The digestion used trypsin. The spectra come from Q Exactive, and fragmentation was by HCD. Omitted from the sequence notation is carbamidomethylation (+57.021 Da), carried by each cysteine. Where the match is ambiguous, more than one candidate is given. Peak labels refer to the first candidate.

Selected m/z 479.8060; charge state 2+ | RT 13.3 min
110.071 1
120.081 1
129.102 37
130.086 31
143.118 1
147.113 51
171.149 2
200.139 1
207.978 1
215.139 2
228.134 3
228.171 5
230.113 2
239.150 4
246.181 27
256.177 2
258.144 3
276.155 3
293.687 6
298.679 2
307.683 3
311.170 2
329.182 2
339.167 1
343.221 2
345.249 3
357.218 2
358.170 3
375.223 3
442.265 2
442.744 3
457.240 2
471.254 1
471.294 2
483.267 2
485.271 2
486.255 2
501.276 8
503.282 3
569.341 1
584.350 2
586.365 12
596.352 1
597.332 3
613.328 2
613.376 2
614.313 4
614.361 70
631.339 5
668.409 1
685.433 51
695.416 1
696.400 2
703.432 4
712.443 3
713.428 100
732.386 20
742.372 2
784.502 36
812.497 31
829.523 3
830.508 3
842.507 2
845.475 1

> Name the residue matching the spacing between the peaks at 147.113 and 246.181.
The match is valine (V): gap 99.068, residue mass 99.068.

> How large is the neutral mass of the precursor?
957.597 Da, obtained as 2 × (m/z − 1.00728).

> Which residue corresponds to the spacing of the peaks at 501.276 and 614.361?
The match is leucine or isoleucine (L/I): gap 113.085, residue mass 113.084.

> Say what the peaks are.
y1-H2O	129.10
y1-NH3	130.09
y1	147.11
y2-H2O	228.17
b2-NH3	239.15
y2	246.18
b2	256.18
b6-H2O^2+	298.68
b6^2+	307.68
y3	345.25
b7^2+	357.22
parent-NH3^2+	471.29
b5-H2O	483.27
b5	501.28
a6	586.37
b6-H2O	596.35
b6-NH3	597.33
b6	614.36
a7	685.43
b7-H2O	695.42
b7-NH3	696.40
y7	703.43
b7	713.43
a8	784.50
b8	812.50
y8-NH3	842.51

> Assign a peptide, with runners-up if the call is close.
VRGTSLVVK
Est. probability: 99%

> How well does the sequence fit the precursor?
The computed m/z is 479.8058; the error is therefore +0.3 ppm.

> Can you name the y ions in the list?
y1, y2, y3 and y7.